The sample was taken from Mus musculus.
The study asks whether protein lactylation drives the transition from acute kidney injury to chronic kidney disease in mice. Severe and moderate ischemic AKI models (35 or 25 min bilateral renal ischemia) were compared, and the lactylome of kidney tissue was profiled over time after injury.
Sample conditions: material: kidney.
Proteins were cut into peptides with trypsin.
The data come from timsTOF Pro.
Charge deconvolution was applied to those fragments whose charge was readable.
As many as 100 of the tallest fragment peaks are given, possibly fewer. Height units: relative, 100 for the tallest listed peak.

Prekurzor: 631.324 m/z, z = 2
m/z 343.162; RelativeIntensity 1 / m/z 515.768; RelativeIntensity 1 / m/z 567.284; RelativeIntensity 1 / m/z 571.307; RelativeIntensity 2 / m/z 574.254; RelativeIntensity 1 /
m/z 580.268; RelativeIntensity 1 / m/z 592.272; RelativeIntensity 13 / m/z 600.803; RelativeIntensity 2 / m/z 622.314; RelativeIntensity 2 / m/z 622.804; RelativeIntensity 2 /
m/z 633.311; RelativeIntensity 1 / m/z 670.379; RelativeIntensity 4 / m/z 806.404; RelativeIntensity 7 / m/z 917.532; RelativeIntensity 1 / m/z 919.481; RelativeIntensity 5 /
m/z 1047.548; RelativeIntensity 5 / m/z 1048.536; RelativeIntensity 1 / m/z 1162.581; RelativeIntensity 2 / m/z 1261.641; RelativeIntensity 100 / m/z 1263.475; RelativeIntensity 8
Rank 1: VDQLK[hydroxyisobutyryl]SDQSR (90%)
Modified residues: hydroxyisobutyrylation on K5
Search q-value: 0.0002
Peak assignments: 592.272 (y5), 806.404 (y6 +K[hydroxyisobutyryl]), 919.481 (y7 +L), 1047.548 (y8 +Q), 1162.581 (y9 +D), 343.162 (b3 +VDQ), 670.379 (b5 +LK[hydroxyisobutyryl]), 574.254 (y5-H2O), 515.768 (y8-NH3++), 622.314 (p-H2O++), 1261.641 (p), 571.307 (int. DQLK[hydroxyisobutyryl])